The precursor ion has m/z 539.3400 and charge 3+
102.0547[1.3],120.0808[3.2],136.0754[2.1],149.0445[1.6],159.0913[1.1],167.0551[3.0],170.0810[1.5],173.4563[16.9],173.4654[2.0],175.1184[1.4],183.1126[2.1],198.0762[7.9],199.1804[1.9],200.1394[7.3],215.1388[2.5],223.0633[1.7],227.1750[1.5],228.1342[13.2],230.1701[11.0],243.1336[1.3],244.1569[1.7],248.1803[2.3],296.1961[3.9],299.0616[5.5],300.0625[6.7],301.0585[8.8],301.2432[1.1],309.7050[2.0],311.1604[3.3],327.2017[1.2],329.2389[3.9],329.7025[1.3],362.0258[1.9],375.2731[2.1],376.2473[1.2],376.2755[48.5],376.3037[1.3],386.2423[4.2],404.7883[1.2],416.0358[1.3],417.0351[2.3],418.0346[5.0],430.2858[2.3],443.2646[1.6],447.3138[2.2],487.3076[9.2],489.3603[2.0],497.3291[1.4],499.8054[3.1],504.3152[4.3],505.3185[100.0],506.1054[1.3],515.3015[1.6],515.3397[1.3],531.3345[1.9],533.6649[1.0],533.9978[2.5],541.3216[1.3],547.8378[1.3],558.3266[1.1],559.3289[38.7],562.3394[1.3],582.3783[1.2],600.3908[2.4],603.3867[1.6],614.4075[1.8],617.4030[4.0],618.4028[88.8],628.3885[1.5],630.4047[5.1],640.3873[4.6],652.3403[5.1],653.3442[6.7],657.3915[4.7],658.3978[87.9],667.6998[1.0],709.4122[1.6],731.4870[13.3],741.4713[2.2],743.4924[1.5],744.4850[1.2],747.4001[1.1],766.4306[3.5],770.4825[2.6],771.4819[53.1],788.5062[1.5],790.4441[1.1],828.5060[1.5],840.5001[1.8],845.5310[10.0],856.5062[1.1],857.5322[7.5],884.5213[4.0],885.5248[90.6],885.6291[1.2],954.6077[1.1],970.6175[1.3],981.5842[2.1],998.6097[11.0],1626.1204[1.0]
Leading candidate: (+229.16)-VTEVLNILEK(+229.16) (99%)
Modified residues: a TMT 6/10/11-plex tag on the N-terminus and a TMT 6/10/11-plex tag on K10
Monoisotopic mass: 1614.9962 Da
Bonds covered: 9 of 9
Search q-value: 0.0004
Source protein: Ly6/PLAUR domain-containing protein 4 (LYPD4, Q6UWN0)
Taxon: Homo sapiens
Precursor neutral mass: 1614.998 Da
Labelled peaks: [(102.0547, "imm(E)"), (199.1804, "internal-IL-CO"), (200.1394, "internal-LN-CO"), (215.1388, "internal-LE-CO"), (227.1750, "internal-IL"), (228.1342, "internal-LN"), (230.1701, "intact tag"), (243.1336, "internal-LE"), (244.1569, "y2-H2O 2+"), (301.2432, "a1"), (309.7050, "y3 2+"), (327.2017, "internal-VLN"), (329.2389, "b1"), (376.2755, "y1"), (430.2858, "b2"), (487.3076, "y2-H2O"), (505.3185, "y2"), (531.3345, "a3"), (533.6649, "p-NH3 3+"), (541.3216, "b3-H2O"), (559.3289, "b3"), (600.3908, "y3-H2O"), (618.4028, "y3"), (630.4047, "a4"), (640.3873, "b4-H2O"), (658.3978, "b4"), (731.4870, "y4"), (771.4819, "b5"), (828.5060, "y5-NH3"), (845.5310, "y5"), (857.5322, "a6"), (885.5248, "b6"), (970.6175, "a7"), (981.5842, "b7-NH3"), (998.6097, "b7")]

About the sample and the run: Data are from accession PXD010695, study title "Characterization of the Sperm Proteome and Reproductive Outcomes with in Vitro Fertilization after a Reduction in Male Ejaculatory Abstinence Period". Sample: Homo sapiens. Conditions of this sample: material: sperm from semen; clinical group: normal. The protease used was trypsin. Spectra were recorded on Orbitrap Fusion using HCD fragmentation.